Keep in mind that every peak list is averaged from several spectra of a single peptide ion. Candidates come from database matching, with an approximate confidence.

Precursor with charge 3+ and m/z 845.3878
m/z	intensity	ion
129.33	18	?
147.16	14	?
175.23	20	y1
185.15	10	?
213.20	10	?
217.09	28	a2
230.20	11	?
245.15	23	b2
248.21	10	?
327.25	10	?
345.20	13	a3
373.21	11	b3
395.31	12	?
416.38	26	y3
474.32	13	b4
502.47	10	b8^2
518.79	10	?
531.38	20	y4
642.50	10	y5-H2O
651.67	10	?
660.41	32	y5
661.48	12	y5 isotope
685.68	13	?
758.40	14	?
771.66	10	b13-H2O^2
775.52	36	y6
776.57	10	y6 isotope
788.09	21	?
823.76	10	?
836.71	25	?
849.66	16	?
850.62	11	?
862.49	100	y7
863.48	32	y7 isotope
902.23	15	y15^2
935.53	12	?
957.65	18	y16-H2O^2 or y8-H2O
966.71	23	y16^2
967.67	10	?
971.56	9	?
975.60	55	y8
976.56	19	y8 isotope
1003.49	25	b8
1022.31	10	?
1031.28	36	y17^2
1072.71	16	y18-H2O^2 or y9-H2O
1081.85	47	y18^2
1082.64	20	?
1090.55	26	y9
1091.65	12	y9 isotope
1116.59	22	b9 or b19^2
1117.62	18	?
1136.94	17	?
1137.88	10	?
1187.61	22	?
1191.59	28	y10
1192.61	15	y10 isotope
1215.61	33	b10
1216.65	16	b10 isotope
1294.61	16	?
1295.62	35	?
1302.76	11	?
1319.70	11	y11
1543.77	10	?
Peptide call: DEQTEEDRIVQTDISDEDLQR
Certainty: 99%
Competing matches: n/a
PTMs: none | Molecular formula: C101H164N30O46 | Calculated monoisotopic mass: 2533.1416 Da | Bond coverage: 16 of 20

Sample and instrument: Material from Zea mays was analysed. Fragmentation was done with HCD. Fragment m/z values are accurate only to about 0.5.